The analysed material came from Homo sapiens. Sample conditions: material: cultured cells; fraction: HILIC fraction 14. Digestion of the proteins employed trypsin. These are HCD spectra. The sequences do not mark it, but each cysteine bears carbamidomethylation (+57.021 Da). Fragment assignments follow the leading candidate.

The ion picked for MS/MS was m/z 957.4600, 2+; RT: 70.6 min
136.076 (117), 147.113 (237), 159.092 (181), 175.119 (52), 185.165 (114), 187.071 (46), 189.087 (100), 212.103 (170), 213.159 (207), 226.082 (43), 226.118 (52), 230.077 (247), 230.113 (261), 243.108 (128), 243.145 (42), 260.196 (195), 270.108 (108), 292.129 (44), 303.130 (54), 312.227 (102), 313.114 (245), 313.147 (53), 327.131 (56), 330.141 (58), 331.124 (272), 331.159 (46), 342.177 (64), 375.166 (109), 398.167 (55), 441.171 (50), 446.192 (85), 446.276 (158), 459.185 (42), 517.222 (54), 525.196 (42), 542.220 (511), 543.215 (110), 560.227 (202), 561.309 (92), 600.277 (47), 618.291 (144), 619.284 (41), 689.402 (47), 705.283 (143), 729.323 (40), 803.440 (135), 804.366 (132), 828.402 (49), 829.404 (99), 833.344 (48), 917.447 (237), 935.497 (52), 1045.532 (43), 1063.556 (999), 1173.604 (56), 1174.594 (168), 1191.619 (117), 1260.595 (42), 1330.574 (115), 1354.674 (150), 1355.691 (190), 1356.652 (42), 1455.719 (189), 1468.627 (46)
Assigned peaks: 1063.56 [y8], 542.22 [b5-H2O], 331.12 [b3], 230.11 [int(TQ)], 230.08 [b2], 313.11 [b3-H2O], 147.11 [y1], 560.23 [b5], 260.20 [y2], 1455.72 [y11], 159.09 [W immonium], 212.10 [int(TQ-H2O)], 1174.59 [y9-NH3], 446.28 [y3], 1354.67 [y10], 618.29 [int(PYNKD)], 705.28 [b6-H2O], 803.44 [y6], 804.37 [int(PYNKDW)], 136.08 [Y immonium], 1191.62 [y9], 375.17 [int(PYN)], 561.31 [y4], 1173.60 [y9-H2O], 303.13 [a3], 313.15 [int(TQT-H2O)], 226.12 [int(QP)], 441.17 [b4-H2O], 833.34 [b7-H2O], 689.40 [y5], 1468.63 [b12], 331.16 [int(TQT)], 292.13 [int(YQ)], 1045.53 [y8-H2O], 243.15 [int(NK)], 459.19 [b4]
Call: [Carbamyl]-ADTQTYQPYNKDWIK
Confidence in the match: 99%
Modifications: carbamylation on the N-terminus
Monoisotopic mass: 1912.8955 Da
Precursor mass error: +5.2 ppm
Cleavages seen: 12 of 14